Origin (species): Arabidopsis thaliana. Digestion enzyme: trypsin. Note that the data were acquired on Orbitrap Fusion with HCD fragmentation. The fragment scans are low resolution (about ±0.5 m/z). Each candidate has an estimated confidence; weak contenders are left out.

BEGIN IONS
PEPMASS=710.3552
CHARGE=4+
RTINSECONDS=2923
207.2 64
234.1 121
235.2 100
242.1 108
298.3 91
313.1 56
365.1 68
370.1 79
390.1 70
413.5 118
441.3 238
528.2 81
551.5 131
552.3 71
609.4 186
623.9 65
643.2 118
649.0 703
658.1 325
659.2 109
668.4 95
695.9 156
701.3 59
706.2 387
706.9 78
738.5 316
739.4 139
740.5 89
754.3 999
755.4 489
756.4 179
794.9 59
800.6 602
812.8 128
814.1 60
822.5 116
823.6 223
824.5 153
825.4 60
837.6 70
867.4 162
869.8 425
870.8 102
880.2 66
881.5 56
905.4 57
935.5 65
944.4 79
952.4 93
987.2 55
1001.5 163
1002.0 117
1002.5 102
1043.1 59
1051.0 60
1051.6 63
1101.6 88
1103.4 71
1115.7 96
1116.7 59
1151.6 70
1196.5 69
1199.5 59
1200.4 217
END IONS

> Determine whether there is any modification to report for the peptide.
No modification to report.

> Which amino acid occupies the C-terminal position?
K (lysine).

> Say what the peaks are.
234.1: y(2) | 365.1: y(3) | 441.3: b(5) | 528.2: y(4) | 551.5: y(9)++ | 609.4: b(7) | 658.1: b(19)+++ | 695.9: b(20)+++ | 706.2: parent-H2O++++ | 738.5: b(8) | 739.4: b(8) iso1 | 754.3: y(6) | 755.4: y(6) iso1 | 812.8: b(16)++ or y(14)-H2O++ | 837.6: b(9) | 867.4: y(7) | 869.8: b(17)++ | 944.4: y(16)++ | 952.4: b(10) | 1001.5: y(17)++ | 1043.1: b(20)++ | 1051.0: y(18)++ | 1101.6: y(9) | 1115.7: y(19)++ | 1196.5: b(12) | 1199.5: y(21)++

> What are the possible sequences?
  KAGLAPAEVDEDGKEINPHIPEYMSK | 0.99

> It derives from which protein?
Pre-mRNA-splicing factor SLU7-B (SMP2, O23174), residues 25 to 50; it is shared, with other genes numbering 1.

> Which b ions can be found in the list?
b5, b7, b8, b9, b10, b12, b17, b19 and b20.

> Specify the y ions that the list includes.
y2, y3, y4, y6, y7, y9, y16, y17, y18, y19 and y21.